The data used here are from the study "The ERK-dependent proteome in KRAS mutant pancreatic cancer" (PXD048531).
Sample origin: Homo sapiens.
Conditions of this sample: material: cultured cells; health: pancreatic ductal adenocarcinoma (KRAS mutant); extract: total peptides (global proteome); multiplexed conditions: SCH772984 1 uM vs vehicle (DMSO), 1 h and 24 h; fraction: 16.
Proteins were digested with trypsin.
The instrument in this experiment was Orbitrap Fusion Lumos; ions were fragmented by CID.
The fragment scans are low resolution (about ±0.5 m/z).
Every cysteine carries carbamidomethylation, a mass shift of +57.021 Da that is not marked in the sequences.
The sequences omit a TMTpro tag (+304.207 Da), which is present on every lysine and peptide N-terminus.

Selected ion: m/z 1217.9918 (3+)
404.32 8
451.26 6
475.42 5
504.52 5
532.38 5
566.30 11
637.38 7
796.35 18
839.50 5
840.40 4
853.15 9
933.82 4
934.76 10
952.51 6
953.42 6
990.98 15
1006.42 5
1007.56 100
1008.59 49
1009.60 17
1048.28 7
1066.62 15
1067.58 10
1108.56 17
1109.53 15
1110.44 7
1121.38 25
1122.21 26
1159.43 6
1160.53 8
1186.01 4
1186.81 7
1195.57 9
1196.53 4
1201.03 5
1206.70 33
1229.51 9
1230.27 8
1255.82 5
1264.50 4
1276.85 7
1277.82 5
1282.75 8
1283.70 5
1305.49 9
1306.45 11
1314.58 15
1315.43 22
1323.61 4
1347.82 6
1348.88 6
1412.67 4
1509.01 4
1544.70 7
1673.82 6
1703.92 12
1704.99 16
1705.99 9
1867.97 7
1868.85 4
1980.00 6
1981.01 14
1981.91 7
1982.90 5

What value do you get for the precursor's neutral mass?
Evaluating 3 × (m/z − 1.00728) gives 3650.954 Da.

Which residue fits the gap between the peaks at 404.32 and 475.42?
The peaks are 71.10 apart, matching alanine (A) with residue mass 71.04.

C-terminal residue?
K (lysine).

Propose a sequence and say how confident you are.
- VAGPPILNPIANEIYLNFESSTPCLADK (confidence 0.99)

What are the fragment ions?
404.32 -> b1 | 451.26 -> y1 | 475.42 -> b2 | 532.38 -> b3 | 566.30 -> y2 | 637.38 -> y3 | 839.50 -> b6 | 952.51 -> b7 | 990.98 -> b16²⁺ | 1007.56 -> y6 | 1008.59 -> y6 iso1 | 1066.62 -> b8 | 1067.58 -> b8 iso1 | 1108.56 -> y7 | 1109.53 -> y7 iso1 | 1121.38 -> b18²⁺ | 1195.57 -> y8 | 1196.53 -> y8 iso1 | 1229.51 -> b20²⁺ | 1276.85 -> b10 | 1277.82 -> b10 iso1 | 1282.75 -> y9 | 1283.70 -> y9 iso1 | 1314.58 -> b22-H2O²⁺ or b22-NH3²⁺ | 1347.82 -> b11 | 1348.88 -> b11 iso1 | 1703.92 -> b14 | 1704.99 -> b14 iso1 | 1980.00 -> b16

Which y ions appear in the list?
y1, y2, y3, y6, y7, y8 and y9.